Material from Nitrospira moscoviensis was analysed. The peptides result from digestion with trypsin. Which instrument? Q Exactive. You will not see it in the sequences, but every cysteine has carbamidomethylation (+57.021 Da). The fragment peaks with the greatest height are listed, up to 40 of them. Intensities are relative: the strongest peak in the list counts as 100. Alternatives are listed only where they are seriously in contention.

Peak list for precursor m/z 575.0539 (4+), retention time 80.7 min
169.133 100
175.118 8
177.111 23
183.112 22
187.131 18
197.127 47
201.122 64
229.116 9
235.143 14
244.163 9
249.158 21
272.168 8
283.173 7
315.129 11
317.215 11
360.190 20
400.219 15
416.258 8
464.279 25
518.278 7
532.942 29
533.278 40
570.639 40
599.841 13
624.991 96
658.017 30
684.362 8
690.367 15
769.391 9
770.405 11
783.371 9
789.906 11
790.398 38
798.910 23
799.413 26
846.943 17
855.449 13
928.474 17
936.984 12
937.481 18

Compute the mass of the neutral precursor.
Mass (neutral) 2296.186 Da, computed as (m/z − 1.00728) × 4.

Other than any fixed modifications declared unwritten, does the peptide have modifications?
No, none.

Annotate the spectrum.
int(VP-CO): 169.133
y1: 175.118
int(VP): 197.127
a2: 201.122
b2: 229.116
y2: 272.168
int(PVY): 360.190
y7(2+): 464.279
y13(3+): 532.942
y13(3+) isotope: 533.278
y14(3+): 570.639
y9(2+): 599.841
y15(3+): 624.991
y16(3+): 658.017
y5-NH3: 684.362
y17(3+): 690.367
y12(2+): 770.405
b14-H2O(2+): 789.906
b14-NH3(2+): 790.398
b14(2+): 798.910
b14(2+) isotope: 799.413
y14-NH3(2+): 846.943
b8: 855.449
y15-NH3(2+): 928.474
y15(2+): 936.984
y15(2+) isotope: 937.481

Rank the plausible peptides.
EVPVYLGPEDRDLLSWRPR
Confidence: high

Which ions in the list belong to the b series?
b2, b8 and b14.

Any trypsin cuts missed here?
After R11; 1 in total.

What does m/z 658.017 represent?
The identity of the m/z 658.017 peak is y16(3+): the last 16 residues (VYLGPEDRDLLSWRPR), charge 3+.